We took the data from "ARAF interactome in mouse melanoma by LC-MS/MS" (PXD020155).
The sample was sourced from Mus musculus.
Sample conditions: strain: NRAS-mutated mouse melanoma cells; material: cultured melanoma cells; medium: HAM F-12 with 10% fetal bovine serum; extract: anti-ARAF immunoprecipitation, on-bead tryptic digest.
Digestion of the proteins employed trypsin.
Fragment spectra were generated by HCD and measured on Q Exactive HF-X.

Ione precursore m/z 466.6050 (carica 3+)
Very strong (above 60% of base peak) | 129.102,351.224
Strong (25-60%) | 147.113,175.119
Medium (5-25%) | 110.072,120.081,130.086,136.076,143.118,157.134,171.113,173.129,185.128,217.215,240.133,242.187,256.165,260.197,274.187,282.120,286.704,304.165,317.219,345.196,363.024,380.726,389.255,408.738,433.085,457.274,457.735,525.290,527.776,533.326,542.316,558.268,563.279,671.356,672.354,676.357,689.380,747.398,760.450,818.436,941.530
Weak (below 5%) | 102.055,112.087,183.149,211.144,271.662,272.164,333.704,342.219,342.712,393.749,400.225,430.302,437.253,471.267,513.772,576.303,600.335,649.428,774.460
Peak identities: 129.102 (y1-H2O), 147.113 (y1), 130.086 (y1-NH3), 941.530 (y9), 457.274 (b4), 260.197 (y2), 242.187 (y2-H2O), 317.219 (y3), 430.302 (y4), 471.267 (y9++), 102.055 (Imm-E), 400.225 (y11+++)
Suggested sequence: AKEKPDGELLGIK
Conf.: 0.90
Calculated mass: 1396.7926 Da; Intensity explained: 27%; Cleavages seen: 6 of 12; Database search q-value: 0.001; Protein: Treacle protein (Tcof1, O08784); Protein positions: 1248-1260; Taxon: Mus musculus; Observed mass: 1396.793 Da; Termini: one end was not made by the enzyme